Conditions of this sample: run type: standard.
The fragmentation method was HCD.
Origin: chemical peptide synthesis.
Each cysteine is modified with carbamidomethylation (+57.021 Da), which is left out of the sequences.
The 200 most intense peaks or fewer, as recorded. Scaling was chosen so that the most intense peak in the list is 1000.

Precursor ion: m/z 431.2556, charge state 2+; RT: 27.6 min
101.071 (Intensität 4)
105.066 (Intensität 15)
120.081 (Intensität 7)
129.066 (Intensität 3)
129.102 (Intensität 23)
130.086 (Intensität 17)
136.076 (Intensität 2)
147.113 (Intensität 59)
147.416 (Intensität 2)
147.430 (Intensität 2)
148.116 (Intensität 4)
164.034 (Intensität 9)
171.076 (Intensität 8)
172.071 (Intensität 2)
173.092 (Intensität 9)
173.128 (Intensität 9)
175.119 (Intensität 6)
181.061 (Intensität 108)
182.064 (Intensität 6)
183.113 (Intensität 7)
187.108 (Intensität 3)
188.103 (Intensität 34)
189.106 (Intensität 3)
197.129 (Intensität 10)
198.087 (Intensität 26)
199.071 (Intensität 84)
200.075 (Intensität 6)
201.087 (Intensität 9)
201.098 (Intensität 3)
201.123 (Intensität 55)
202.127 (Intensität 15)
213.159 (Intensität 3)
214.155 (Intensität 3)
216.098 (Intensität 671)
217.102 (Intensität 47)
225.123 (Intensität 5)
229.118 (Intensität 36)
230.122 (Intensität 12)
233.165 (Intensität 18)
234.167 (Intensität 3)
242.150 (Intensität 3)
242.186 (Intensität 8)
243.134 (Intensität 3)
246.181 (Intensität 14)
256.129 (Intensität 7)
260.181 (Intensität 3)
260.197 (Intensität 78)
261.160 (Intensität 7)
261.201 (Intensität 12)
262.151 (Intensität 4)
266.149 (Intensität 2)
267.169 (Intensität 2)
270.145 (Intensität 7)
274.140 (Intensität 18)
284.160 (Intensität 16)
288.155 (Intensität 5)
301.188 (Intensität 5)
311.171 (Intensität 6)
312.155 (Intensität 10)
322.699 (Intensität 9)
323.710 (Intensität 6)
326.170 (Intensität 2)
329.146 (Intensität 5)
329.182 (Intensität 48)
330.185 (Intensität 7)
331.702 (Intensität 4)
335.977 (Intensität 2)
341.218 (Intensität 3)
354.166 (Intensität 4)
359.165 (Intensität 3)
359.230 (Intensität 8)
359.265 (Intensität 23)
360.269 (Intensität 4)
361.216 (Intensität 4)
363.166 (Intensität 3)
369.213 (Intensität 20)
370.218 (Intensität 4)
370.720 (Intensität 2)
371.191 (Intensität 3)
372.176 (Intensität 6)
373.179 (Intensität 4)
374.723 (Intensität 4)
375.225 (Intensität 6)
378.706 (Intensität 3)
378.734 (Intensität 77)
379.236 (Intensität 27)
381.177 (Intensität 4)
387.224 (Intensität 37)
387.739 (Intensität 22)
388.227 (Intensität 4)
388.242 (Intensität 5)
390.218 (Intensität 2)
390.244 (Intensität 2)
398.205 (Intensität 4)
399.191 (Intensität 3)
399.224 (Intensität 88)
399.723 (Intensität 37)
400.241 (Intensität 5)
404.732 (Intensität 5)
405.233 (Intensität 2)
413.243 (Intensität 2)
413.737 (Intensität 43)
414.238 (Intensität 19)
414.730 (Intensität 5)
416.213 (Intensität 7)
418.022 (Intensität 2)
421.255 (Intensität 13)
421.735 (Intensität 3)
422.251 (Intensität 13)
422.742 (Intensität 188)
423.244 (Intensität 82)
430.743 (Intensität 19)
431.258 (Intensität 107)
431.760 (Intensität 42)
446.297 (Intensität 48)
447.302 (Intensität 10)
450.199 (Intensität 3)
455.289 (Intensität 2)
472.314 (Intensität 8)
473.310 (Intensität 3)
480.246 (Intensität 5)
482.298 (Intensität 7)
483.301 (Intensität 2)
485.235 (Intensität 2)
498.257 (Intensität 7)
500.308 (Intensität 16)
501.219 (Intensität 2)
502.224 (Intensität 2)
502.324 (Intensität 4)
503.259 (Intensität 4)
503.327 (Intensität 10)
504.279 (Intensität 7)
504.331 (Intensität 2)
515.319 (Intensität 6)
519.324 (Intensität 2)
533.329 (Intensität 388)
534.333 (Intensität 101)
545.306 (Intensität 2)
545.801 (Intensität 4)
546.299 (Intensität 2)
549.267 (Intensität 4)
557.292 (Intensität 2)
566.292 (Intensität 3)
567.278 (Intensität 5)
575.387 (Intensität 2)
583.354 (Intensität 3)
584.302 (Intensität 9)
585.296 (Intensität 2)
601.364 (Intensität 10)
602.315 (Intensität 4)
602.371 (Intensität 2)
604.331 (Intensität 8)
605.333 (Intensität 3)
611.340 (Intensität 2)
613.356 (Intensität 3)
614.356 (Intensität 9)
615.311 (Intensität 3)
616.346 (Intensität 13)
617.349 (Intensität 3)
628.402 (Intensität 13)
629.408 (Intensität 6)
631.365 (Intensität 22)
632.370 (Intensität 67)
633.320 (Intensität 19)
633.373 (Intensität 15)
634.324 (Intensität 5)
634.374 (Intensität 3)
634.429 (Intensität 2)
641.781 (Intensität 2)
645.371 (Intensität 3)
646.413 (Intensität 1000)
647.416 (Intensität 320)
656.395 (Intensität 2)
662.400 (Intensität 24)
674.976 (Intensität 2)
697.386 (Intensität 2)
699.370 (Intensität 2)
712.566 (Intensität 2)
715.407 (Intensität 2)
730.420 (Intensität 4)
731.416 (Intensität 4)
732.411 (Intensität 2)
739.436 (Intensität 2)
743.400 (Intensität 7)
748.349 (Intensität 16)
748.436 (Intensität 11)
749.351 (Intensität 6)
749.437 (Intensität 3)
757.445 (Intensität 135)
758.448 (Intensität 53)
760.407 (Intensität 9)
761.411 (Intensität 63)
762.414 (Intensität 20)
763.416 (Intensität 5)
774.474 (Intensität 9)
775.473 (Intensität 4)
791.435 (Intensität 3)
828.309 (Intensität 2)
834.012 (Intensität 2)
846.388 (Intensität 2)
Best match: SQISSVLK, secure
Calculated mass: 860.4967 Da
Fragment matches:
101.071 immonium Q
129.102 y1-H2O
130.086 y1-NH3
147.113 y1
148.116 y1 13C
173.128 IS-CO internal
183.113 IS-H2O internal
187.108 SV internal
188.103 a2
189.106 a2 13C
198.087 b2-H2O
199.071 b2-NH3
200.075 b2-NH3 13C
201.123 IS internal
202.127 IS internal 13C
213.159 VL internal
214.155 QI-CO internal
216.098 b2
217.102 b2 13C
242.150 QI internal
242.186 y2-H2O
256.129 SSV-H2O internal
260.197 y2
261.201 y2 13C
267.169 y5^2
270.145 ISS-H2O internal
274.140 SSV internal
288.155 ISS internal
301.188 a3
311.171 b3-H2O
312.155 b3-NH3
323.710 y6^2
329.182 b3
330.185 b3 13C
359.265 y3
360.269 y3 13C
378.734 y7-H2O^2
379.236 y7-H2O^2 13C
387.224 ISSV internal
387.739 y7^2
388.227 ISSV internal 13C
388.242 y7^2 13C
398.205 b4-H2O
399.191 b4-NH3
416.213 b4
422.251 p-H2O^2
422.742 p-NH3^2
423.244 p-NH3^2 13C
431.258 p^2
431.760 p^2 13C
446.297 y4
447.302 y4 13C
485.235 b5-H2O
515.319 y5-H2O
533.329 y5
534.333 y5 13C
584.302 b6-H2O
602.315 b6
628.402 y6-H2O
629.408 y6-H2O 13C
646.413 y6
647.416 y6 13C
697.386 b7-H2O
757.445 y7-NH3
758.448 y7-NH3 13C
774.474 y7
775.473 y7 13C